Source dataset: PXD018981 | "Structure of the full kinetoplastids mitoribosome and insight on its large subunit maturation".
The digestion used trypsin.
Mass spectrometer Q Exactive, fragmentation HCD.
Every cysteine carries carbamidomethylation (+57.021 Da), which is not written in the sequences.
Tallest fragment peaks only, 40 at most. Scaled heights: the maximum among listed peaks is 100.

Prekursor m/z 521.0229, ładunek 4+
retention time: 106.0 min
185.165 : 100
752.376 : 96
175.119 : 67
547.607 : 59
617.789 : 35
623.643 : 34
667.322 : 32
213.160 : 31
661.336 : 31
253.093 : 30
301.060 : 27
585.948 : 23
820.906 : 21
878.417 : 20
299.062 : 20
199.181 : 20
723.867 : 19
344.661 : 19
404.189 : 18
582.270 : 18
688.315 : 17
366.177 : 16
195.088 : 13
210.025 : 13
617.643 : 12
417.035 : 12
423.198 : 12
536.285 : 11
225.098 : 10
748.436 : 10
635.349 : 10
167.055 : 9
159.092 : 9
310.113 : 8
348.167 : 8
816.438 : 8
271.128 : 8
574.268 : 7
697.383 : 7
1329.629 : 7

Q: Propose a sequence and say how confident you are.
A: VLLDHGLVAGFRDFHNDR, probability 99%

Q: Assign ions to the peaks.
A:
* 175.119 = y_1
* 404.189 = y_3
* 271.128 = y_4++
* 688.315 = y_5
* 344.661 = y_5++
* 582.270 = y_9++
* 617.789 = y_10++
* 667.322 = y_11++
* 723.867 = y_12++
* 752.376 = y_13++
* 820.906 = y_14++
* 547.607 = y_14+++
* 878.417 = y_15++
* 585.948 = y_15+++
* 623.643 = y_16+++
* 661.336 = y_17+++
* 213.160 = b_2
* 635.349 = b_6
* 748.436 = b_7
* 697.383 = b_13++
* 185.165 = a_2
* 195.088 = internal HG
* 225.098 = internal DH-CO
* 253.093 = internal DH
* 310.113 = internal DHG
* 366.177 = internal LDH
* 423.198 = internal LDHG

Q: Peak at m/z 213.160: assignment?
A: The ion b_2 accounts for m/z 213.160: the first 2 residues (VL), charge 1+.

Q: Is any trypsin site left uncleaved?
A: 1 left uncut: after R12.